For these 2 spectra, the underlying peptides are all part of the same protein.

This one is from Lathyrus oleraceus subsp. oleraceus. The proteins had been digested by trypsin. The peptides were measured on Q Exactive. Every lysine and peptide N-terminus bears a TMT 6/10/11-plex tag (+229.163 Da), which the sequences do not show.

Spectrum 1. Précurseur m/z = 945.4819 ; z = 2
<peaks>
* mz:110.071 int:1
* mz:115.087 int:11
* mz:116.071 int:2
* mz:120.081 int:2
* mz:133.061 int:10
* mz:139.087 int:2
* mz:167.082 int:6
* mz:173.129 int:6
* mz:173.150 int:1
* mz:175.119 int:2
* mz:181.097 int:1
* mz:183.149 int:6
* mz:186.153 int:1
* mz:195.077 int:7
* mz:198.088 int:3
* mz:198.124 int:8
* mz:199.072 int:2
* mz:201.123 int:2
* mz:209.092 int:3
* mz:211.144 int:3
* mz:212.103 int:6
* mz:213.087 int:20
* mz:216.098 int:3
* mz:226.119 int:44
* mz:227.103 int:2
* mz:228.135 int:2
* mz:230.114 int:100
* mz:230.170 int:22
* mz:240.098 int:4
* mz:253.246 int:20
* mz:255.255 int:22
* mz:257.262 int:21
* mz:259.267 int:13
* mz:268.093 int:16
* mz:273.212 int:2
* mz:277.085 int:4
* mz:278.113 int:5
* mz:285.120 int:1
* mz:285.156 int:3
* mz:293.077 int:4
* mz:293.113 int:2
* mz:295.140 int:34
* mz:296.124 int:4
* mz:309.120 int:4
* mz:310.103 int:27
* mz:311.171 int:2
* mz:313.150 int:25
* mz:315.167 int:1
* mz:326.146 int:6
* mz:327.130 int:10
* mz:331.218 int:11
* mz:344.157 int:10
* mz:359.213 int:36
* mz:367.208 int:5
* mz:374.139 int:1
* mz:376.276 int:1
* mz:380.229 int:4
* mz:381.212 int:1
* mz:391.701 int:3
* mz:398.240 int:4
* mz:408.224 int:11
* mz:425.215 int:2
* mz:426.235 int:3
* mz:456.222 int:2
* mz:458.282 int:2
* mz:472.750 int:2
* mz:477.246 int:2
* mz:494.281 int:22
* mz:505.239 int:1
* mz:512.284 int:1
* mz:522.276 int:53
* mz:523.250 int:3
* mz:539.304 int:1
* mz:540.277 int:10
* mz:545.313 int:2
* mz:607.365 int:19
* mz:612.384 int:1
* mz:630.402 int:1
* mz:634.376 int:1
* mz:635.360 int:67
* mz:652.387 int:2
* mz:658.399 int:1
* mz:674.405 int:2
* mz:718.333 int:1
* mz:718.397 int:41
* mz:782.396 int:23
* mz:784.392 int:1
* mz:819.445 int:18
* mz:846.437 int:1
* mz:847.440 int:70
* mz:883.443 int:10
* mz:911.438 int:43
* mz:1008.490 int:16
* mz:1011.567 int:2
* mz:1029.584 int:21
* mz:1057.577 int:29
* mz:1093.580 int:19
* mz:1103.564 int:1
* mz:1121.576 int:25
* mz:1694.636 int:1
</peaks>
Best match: EYLM(+15.99)EPLPQSINPN - very high
Ions assigned: y1 (133.06) | y2 (230.11) | y3 (344.16) | b1 (359.21) | b2 (522.28) | b3 (635.36) | b4 (782.40) | b5 (911.44) | b6 (1008.49) | b7 (1121.58) | y2-18 (212.10) | y2-17 (213.09) | y3-18 (326.15) | y3-17 (327.13) | b4-64 (718.40) | b5-64 (847.44) | b7-64 (1057.58) | b7-18 (1103.56) | a1 (331.22) | a2 (494.28) | a3 (607.37) | a5 (883.44) | a7 (1093.58) | internal SI-28 (173.13) | internal PL-28 (183.15) | internal QS-18 (198.09) | internal PQ-28 (198.12) | internal SI (201.12) | internal EP-18 (209.09) | internal PL (211.14) | internal QS (216.10) | internal PQ (226.12) | internal EP (227.10) | internal IN (228.14) | internal M(+15.99)E (277.09) | internal PQS-18 (295.14) | internal PQS (313.15) | internal SIN (315.17) | internal M(+15.99)EP (374.14) | internal LPQS (426.24) | internal PQSIN (540.28) | intact tag (230.17)

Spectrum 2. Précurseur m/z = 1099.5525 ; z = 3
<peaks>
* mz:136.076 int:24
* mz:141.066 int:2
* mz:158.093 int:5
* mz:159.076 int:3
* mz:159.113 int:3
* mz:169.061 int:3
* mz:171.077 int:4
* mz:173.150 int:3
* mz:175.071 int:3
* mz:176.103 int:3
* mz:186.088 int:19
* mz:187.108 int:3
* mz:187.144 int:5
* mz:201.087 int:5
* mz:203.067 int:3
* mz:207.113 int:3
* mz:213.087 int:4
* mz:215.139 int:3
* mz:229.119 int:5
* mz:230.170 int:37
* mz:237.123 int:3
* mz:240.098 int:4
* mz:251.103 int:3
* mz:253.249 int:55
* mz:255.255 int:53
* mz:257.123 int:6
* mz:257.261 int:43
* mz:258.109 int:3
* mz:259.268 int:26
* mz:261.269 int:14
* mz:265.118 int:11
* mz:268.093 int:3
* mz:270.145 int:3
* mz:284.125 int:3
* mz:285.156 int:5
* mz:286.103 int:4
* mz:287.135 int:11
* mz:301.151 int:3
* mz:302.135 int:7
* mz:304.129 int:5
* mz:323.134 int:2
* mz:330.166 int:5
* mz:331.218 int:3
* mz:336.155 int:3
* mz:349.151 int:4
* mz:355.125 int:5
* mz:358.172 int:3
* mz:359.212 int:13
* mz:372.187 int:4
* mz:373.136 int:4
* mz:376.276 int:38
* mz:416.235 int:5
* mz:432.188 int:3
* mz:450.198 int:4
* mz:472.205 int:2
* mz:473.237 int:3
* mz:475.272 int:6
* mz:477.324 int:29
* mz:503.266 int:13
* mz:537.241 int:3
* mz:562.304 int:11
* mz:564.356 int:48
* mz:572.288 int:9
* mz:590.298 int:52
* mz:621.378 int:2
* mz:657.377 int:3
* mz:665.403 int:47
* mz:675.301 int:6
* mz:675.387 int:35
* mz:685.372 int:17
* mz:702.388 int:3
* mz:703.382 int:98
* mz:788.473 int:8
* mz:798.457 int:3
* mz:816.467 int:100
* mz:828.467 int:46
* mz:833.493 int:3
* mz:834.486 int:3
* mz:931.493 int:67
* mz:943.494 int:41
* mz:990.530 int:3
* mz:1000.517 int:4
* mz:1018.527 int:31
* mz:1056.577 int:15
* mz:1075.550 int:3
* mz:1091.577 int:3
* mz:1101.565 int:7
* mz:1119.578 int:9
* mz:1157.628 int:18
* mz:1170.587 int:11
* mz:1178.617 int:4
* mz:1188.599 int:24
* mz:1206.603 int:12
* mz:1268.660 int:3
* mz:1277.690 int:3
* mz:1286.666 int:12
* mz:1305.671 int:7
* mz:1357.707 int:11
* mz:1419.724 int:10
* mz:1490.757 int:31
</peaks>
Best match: EGSSIIN(+0.98)STSVNAYTGQAETLDYTSTK - very high
Ions assigned: y1 (376.28) | y2 (477.32) | y3 (564.36) | y4 (665.40) | y5 (828.47) | y6 (943.49) | y7 (1056.58) | y8 (1157.63) | y9 (1286.67) | y10 (1357.71) | b1 (359.21) | b2 (416.24) | b3 (503.27) | b4 (590.30) | b5 (703.38) | b6 (816.47) | b7 (931.49) | b8 (1018.53) | b9 (1119.58) | b10 (1206.60) | b11 (1305.67) | b12 (1419.72) | b13 (1490.76) | y9-18 (1268.66) | b4-18 (572.29) | b5-18 (685.37) | b6-18 (798.46) | b8-18 (1000.52) | b9-18 (1101.57) | b10-18 (1188.60) | a1 (331.22) | a3 (475.27) | a4 (562.30) | a5 (675.39) | a6 (788.47) | a8 (990.53) | a9 (1091.58) | a10 (1178.62) | internal TG-18 (141.07) | internal NA-28 (158.09) | internal TG (159.08) | internal SV-28 (159.11) | internal SS (175.07) | internal NA (186.09) | internal SV (187.11) | internal TL-28 (187.14) | internal AE (201.09) | internal N(+0.98)S (203.07) | internal TL (215.14) | internal IN(+0.98) (229.12) | internal YT-28 (237.12) | internal GQA (257.12) | internal YT (265.12) | internal AET-18 (284.13) | internal VNA (285.16) | internal TGQ (287.14) | internal SVN (301.15) | internal AET (302.14) | internal TLD (330.17) | internal AYT (336.16) | internal NAY (349.15) | internal TGQA (358.17) | internal SVNA (372.19) | internal NAYT (450.20) | Y immonium (136.08) | intact tag (230.17)

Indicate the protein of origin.
NADPH-dependent aldehyde reductase 1 (KIW84_040221, A0A9D4X4R2, Pisum sativum).

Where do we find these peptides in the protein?
EYLMEPLPQSINPN (20-33), EGSSIINSTSVNAYTGQAETLDYTSTK (175-201).

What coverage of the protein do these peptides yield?
41/293 residues (14%).